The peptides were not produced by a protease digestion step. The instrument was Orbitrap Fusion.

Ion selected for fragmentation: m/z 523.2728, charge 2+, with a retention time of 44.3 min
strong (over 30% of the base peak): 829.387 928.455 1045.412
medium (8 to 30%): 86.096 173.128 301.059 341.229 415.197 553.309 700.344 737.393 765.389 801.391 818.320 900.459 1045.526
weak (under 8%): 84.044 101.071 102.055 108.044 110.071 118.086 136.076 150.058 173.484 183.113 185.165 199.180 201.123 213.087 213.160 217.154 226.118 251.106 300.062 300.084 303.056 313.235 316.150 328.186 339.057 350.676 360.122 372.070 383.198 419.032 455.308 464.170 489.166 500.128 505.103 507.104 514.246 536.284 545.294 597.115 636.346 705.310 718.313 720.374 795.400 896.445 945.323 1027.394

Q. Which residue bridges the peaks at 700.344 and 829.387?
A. The spacing comes out at 129.043. That corresponds to glutamate (E), residue mass 129.043.

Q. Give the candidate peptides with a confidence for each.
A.
  RALPDM[Oxidation]EVV	0.99

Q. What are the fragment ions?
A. {"y1": 118.086, "y2": 217.154, "y6": 705.310, "b3": 341.229, "b5": 553.309, "b6": 700.344, "b6 2+": 350.676, "b7": 829.387, "b7 2+": 415.197, "b8": 928.455, "y3-H2O": 328.186, "b5-NH3": 536.284, "b6-CH4SO": 636.346, "b7-CH4SO": 765.389, "a3": 313.235, "a7": 801.391, "a8": 900.459, "PD internal": 213.087, "PDM[Oxidation] internal": 360.122, "PDM[Oxidation]E internal": 489.166, "immonium E-H2O": 84.044, "immonium L/I": 86.096, "immonium E": 102.055}

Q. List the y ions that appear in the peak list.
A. y1, y2 and y6.